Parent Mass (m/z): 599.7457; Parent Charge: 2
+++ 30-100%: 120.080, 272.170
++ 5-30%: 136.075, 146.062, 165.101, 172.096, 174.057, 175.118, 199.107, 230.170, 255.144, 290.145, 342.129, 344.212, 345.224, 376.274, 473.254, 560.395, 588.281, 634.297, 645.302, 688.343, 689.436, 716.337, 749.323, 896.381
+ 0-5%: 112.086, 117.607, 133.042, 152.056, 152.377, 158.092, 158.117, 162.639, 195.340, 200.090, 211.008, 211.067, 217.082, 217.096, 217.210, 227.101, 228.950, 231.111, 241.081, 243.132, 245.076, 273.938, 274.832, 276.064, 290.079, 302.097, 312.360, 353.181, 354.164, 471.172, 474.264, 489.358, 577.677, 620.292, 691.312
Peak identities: 175.118 -> y1 +R, 345.224 -> y3 +GL, 474.264 -> y4 +E, 634.297 -> y5 +C[Carbamidomethyl], 749.323 -> y6 +D, 896.381 -> y7 +F, 174.057 -> b1 +[Acetyl]-M, 158.092 -> y1-NH3, 146.062 -> a1, 112.086 -> immonium R-NH3, 120.080 -> immonium F, 133.042 -> immonium C(cam)
Possible identities: {"[Acetyl]-MEFDC[Carbamidomethyl]EGLR": "99%"}
PTMs: acetylation on the N-terminus and carbamidomethylation on C5; Chemical formula: C49H75N13O18S2; Precursor mass error: -2.2 ppm; Matched intensity: 37%; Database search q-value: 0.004; Protein's organism: Homo sapiens; Order not fixed by the main ion series: G7-L8

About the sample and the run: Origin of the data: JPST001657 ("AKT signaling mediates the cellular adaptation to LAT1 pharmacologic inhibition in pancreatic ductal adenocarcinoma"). The sample was prepared from Homo sapiens. Experimental condition: strain: MIA PaCa-2; material: cells. The enzyme used for digestion was trypsin. Data acquired on Q Exactive.